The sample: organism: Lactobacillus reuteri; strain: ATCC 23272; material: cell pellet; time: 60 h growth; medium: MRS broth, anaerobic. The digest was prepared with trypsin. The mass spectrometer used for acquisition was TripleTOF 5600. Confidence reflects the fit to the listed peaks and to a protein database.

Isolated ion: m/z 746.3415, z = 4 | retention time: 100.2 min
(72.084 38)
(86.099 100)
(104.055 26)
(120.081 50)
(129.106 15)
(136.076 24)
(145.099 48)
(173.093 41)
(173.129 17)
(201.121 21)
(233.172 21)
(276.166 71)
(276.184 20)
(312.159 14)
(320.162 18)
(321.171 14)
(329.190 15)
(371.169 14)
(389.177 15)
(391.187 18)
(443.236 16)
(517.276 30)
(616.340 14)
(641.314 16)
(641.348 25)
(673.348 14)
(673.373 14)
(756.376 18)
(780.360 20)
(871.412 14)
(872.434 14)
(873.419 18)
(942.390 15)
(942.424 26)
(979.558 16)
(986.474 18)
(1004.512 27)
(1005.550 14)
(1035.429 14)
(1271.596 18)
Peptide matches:
* TAFIGAVGSDKEGAYMLESLADDHIDTR, probability 0.90
Molecular formula: C128H200N34O46S
Calculated monoisotopic mass: 2981.4077 Da
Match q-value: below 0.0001
Protein match: Ribokinase (rbsK, A5VIJ9)
Position in protein: 56-83
Ion assignments: 72.084 immonium V, 86.099 immonium L/I, 104.055 immonium M, 120.081 immonium F, 136.076 immonium Y, 145.099 a2, 173.093 b2, 173.129 internal-SL-CO, 201.121 internal-SL, 276.166 y2, 312.159 y5-H2O(2+), 320.162 b3, 321.171 y5(2+), 391.187 y3, 641.348 y5, 756.376 y6, 871.412 y7, 942.424 y8, 1271.596 y11